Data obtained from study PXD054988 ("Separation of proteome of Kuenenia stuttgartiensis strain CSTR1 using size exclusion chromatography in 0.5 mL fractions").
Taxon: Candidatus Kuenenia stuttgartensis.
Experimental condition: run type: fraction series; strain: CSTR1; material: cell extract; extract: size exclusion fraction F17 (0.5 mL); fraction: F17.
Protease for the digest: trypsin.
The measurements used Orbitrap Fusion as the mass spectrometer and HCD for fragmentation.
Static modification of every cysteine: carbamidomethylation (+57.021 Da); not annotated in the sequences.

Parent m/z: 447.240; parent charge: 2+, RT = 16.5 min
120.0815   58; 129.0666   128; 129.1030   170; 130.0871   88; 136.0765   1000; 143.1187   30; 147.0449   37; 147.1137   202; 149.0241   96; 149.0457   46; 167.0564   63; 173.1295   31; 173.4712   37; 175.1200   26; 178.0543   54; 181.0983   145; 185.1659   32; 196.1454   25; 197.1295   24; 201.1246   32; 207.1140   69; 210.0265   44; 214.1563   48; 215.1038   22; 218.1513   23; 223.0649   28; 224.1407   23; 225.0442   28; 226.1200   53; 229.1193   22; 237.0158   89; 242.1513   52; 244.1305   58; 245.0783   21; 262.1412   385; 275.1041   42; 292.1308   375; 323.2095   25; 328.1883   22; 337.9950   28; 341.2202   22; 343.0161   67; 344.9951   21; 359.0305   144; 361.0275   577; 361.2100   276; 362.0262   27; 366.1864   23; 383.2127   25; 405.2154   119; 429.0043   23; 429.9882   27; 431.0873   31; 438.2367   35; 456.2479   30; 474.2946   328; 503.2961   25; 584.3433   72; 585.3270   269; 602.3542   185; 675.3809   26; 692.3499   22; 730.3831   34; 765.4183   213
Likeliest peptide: GAYQIVDK
Posterior probability: 99%
Not ruled out: none close
Calculated monoisotopic mass: 892.4654 Da | Intensity explained: 64% | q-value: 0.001 | Species: Kuenenia stuttgartiensis | Precursor neutral mass: 892.465 Da | Residues whose order the peaks leave open: G1-A2
Annotation:
b2+	129.0666
y1-H2O+	129.1030
y1-NH3+	130.0871
imm(Y)	136.0765
y1+	147.1137
QI-CO internal	214.1563
VD internal	215.1038
QI internal	242.1513
y2-H2O+	244.1305
y2+	262.1412
b3+	292.1308
IVD internal	328.1883
QIV internal	341.2202
y3+	361.2100
y6++	383.2127
YQI internal	405.2154
precursor-H2O++	438.2367
QIVD internal	456.2479
y4+	474.2946
y5-H2O+	584.3433
y5-NH3+	585.3270
y5+	602.3542
y6+	765.4183